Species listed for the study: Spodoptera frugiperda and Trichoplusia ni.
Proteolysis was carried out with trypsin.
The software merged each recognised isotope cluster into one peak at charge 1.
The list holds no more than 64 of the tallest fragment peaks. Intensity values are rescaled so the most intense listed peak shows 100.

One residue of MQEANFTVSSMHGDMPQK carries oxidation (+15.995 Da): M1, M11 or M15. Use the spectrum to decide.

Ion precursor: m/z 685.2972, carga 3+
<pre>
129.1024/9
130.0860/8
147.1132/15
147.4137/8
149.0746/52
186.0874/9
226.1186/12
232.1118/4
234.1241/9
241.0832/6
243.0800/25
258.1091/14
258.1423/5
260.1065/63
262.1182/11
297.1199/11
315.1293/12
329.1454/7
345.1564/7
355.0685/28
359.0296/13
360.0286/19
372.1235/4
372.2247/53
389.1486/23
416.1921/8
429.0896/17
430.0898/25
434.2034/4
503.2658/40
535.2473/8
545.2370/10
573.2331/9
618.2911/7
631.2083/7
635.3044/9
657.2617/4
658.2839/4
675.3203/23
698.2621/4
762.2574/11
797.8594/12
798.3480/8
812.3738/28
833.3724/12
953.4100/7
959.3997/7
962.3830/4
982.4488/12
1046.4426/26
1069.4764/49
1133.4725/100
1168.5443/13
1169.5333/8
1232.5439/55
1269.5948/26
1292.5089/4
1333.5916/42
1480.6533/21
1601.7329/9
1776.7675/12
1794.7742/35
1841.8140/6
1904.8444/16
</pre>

Site assignment: M11 (MQEANFTVSSM[+15.9949]HGDMPQK). ion(s): y4 at 503.2658, y6 at 675.3203 and y7 at 812.3738 | fits: M11 | does not fit: M15. On the basis of b2 at 260.1065, y10 at 1133.4725 and y11 at 1232.5439, the site that fits is M11, not M1.

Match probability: 99%
Assignments: 129.1024: y1-H2O, 130.0860: y1-NH3, 147.1132: y1, 186.0874: internal-AN, 226.1186: internal-PQ, 232.1118: a2, 234.1241: internal-NF-CO, 243.0800: b2-NH3, 258.1091: internal-QE, 258.1423: y2-NH3, 260.1065: b2, 262.1182: internal-NF, 297.1199: internal-EAN-H2O, 315.1293: internal-EAN, 329.1454: internal-QEA, 372.1235: b3-NH3, 372.2247: y3, 389.1486: b3, 434.2034: internal-ANFT, 503.2658: y4, 618.2911: y5, 658.2839: y6-NH3, 675.3203: y6, 797.8594: y14 2+, 812.3738: y7, 833.3724: y15 2+, 953.4100: y17-NH3 2+, 959.3997: y8, 982.4488: y9-CH4SO, 1046.4426: y9, 1069.4764: y10-CH4SO, 1133.4725: y10, 1168.5443: y11-CH4SO, 1232.5439: y11, 1269.5948: y12-CH4SO, 1333.5916: y12, 1480.6533: y13, 1601.7329: y15-CH4SO, 1776.7675: y16-H2O, 1794.7742: y16, 1904.8444: y17-H2O